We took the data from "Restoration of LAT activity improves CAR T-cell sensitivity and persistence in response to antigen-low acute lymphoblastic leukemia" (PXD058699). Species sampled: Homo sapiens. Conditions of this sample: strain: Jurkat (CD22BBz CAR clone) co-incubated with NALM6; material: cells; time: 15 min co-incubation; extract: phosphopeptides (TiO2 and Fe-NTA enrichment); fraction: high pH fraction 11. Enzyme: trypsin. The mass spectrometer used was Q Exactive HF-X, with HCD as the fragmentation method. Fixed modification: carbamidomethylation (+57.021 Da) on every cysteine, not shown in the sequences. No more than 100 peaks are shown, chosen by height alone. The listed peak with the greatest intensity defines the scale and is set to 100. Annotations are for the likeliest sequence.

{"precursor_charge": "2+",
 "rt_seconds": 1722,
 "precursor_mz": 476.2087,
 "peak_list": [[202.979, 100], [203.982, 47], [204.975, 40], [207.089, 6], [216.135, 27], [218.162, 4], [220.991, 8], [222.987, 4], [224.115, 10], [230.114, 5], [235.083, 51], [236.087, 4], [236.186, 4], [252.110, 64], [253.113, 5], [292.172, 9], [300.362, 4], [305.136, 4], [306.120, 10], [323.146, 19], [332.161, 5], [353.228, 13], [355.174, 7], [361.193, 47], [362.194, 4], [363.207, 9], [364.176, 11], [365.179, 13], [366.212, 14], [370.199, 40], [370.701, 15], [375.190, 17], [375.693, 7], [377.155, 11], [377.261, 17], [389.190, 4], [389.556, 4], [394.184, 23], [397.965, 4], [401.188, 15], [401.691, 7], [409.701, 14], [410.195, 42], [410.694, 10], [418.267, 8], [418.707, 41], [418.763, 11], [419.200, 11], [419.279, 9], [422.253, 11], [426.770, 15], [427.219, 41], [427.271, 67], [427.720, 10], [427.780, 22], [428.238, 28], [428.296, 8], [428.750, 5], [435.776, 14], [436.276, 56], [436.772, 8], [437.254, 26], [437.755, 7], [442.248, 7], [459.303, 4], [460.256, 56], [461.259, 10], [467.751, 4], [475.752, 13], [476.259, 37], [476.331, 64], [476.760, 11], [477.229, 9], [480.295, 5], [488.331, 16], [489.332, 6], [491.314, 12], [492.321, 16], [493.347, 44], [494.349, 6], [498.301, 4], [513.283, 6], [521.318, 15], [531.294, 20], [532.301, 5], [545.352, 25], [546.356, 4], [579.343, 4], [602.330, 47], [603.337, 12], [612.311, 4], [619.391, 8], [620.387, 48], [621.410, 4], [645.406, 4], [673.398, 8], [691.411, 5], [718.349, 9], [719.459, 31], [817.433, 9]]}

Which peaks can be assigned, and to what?
252.110 is b2, 323.146 is b3, 394.184 is b4, 216.135 is y2-H3PO4, 363.207 is y3-H3PO4, 460.256 is y4-H3PO4, 531.294 is y5-H3PO4, 602.330 is y6-H3PO4, 370.199 is y7-H3PO4(2+), 235.083 is b2-NH3, 305.136 is b3-H2O, 306.120 is b3-NH3, 377.155 is b4-NH3, 224.115 is a2, 427.219 is prec-H3PO4(2+), 236.087 is b2-NH3 isotope, 253.113 is b2 isotope, 370.701 is y7-H3PO4(2+) isotope, 427.720 is prec-H3PO4(2+) isotope, 461.259 is y4-H3PO4 isotope, 532.301 is y5-H3PO4 isotope, 603.337 is y6-H3PO4 isotope

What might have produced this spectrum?
NHAAPFS(+79.97)K (confidence 0.99)

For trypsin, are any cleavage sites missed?
No.

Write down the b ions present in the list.
b2, b3 and b4.